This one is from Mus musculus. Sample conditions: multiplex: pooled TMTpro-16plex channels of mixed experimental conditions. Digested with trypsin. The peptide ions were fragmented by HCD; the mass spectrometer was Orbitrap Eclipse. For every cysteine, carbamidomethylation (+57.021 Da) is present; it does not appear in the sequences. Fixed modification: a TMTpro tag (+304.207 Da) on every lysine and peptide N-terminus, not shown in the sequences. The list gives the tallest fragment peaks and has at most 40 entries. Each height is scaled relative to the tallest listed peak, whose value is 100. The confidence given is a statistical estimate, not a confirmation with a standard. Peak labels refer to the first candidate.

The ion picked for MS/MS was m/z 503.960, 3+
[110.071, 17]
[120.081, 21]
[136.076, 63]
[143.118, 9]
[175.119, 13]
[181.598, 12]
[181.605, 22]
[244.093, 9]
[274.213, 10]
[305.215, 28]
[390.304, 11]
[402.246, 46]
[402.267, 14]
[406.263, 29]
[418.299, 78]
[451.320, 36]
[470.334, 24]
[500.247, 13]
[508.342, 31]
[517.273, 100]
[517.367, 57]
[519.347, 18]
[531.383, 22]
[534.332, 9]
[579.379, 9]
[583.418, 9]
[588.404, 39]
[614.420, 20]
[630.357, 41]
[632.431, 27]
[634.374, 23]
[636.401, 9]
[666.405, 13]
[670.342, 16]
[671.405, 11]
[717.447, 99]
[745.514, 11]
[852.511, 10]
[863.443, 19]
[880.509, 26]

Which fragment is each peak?
175.119 y1 +R | 402.246 y4 +GAV | 517.273 y5 +N(deam) | 630.357 y6 +L | 418.299 b1 +I | 517.367 b2 +V | 588.404 b3 +A | 717.447 b4 +E | 880.509 b5 +Y | 500.247 y5-NH3 | 390.304 a1 | 852.511 a5 | 244.093 int(N(deam)GA) | 136.076 Imm-Y | 305.215 intact tag

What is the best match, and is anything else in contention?
IVAEYLN(deam)GAVR
Probability correct: 0.99

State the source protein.
Large ribosomal subunit protein mL43 (Mrpl43, Q99N89), residues 75 to 85.

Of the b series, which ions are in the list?
b1, b2, b3, b4 and b5.

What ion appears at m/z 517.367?
The ion b2 gives the peak at m/z 517.367; it corresponds to the first 2 residues (IV), charge 1+.

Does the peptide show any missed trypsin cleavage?
There are none.